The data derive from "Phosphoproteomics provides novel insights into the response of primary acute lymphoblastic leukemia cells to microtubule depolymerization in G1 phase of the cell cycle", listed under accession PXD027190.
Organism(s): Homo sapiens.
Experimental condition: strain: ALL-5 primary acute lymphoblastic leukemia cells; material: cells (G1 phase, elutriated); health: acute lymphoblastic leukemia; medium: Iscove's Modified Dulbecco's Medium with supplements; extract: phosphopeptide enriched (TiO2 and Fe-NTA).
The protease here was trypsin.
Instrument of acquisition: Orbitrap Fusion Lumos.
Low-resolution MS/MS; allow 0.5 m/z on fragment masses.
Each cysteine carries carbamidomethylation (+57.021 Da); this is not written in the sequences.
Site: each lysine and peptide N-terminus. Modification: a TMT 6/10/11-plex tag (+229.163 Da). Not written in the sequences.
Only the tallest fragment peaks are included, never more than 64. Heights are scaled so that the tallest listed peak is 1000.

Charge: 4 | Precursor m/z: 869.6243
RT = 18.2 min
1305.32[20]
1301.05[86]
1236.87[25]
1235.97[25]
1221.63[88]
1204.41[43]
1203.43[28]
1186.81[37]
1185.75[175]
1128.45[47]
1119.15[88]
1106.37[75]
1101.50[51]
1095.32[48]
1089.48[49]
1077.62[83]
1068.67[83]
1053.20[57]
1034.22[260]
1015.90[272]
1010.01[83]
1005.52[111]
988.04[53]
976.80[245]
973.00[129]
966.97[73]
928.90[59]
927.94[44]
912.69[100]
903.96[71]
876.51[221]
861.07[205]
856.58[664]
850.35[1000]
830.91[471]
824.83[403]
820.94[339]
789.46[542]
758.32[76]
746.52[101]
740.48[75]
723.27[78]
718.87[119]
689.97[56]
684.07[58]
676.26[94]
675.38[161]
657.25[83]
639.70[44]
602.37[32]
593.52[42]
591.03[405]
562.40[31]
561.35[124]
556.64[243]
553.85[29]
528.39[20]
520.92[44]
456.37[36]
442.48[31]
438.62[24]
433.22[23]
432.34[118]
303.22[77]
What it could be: {"LVPSEREAS[Phospho]PSNSCQDSTDTESNNEEQR": 0.85, "LVPSEREASPSNS[Phospho]CQDSTDTESNNEEQR": 0.05}
Monoisotopic mass: 3474.4681 Da | Matched intensity: 40% | Cleavages seen: 17 of 27 | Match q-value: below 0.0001 | From protein: DNA-binding protein Ikaros (IKZF1, Q13422) | Protein positions: 381-408 | Species: Homo sapiens | Order not fixed by the main ion series: L1-V2, P3-R6, S9-C14, Q27-R28
Peak assignments for the first candidate:
1305.32[20] [unknown]
1301.05[86] [b21 2+]
1236.87[25] [unknown]
1235.97[25] [unknown]
1221.63[88] [y10]
1204.41[43] [unknown]
1203.43[28] [unknown]
1186.81[37] [unknown]
1185.75[175] [b19 2+]
1128.45[47] [unknown]
1119.15[88] [b18-H2O 2+]
1106.37[75] [unknown]
1101.50[51] [unknown]
1095.32[48] [unknown]
1089.48[49] [y9-NH3]
1077.62[83] [b17 2+]
1068.67[83] [b17-H2O 2+]
1053.20[57] [unknown]
1034.22[260] [b16 2+]
1015.90[272] [unknown]
1010.01[83] [unknown]
1005.52[111] [y8]
988.04[53] [unknown]
976.80[245] [b15 2+]
973.00[129] [unknown]
966.97[73] [unknown]
928.90[59] [unknown]
927.94[44] [unknown]
912.69[100] [b14 2+]
903.96[71] [unknown]
876.51[221] [y7]
861.07[205] [unknown]
856.58[664] [unknown]
850.35[1000] [unknown]
830.91[471] [unknown]
824.83[403] [unknown]
820.94[339] [unknown]
789.46[542] [y6]
758.32[76] [unknown]
746.52[101] [unknown]
740.48[75] [unknown]
723.27[78] [unknown]
718.87[119] [unknown]
689.97[56] [unknown]
684.07[58] [unknown]
676.26[94] [unknown]
675.38[161] [y5]
657.25[83] [unknown]
639.70[44] [b10-H3PO4 2+]
602.37[32] [unknown]
593.52[42] [unknown]
591.03[405] [b9-H3PO4 2+]
562.40[31] [y4 M+1]
561.35[124] [y4]
556.64[243] [b8 2+]
553.85[29] [y9 2+]
528.39[20] [unknown]
520.92[44] [b7 2+]
456.37[36] [b6 2+]
442.48[31] [b2]
438.62[24] [unknown]
433.22[23] [y3 M+1]
432.34[118] [y3]
303.22[77] [y2]